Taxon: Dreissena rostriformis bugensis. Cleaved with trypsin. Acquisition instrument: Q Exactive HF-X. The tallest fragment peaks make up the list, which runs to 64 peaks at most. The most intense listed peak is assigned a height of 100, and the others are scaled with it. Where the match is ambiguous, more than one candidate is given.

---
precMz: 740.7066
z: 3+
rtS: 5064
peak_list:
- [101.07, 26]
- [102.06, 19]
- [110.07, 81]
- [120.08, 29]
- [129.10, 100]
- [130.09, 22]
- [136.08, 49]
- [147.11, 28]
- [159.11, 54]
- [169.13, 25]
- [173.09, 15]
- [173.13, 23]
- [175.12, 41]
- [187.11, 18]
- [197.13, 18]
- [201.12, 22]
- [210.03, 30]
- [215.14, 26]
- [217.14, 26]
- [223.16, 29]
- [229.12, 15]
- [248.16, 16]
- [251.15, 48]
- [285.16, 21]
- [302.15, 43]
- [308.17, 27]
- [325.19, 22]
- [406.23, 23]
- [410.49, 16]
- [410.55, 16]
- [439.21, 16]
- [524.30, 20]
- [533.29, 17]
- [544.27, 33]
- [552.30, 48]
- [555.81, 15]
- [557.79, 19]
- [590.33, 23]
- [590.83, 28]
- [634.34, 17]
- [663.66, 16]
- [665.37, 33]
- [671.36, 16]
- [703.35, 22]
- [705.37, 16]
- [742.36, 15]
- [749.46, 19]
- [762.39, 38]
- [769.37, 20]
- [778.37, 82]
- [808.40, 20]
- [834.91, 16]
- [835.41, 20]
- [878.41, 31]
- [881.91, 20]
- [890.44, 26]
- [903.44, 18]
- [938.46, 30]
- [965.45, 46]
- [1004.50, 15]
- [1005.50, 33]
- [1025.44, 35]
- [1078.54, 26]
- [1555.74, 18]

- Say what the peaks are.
  147.11  y1
248.16  y2
406.23  y4
878.41  y8
965.45  y9
1078.54  y10
1555.74  y15
778.37  y15^2
834.91  y16^2
903.44  y17^2
302.15  b3
552.30  b5
665.37  b6
1005.50  b10
129.10  y1-18
130.09  y1-17
769.37  y15-18^2
217.14  a2
524.30  a5
308.17  int. GLH
439.21  int. MGLH
102.06  immonium E
110.07  immonium H
120.08  immonium F

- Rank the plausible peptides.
  IMGLHLPEGGHLSHGFMTGTK
Conf.: confident

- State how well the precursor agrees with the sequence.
  With a calculated m/z of 740.7066, the error comes to 0.0 ppm.

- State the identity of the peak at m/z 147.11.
  m/z 147.11 is y1: the last residue (K), charge 1+.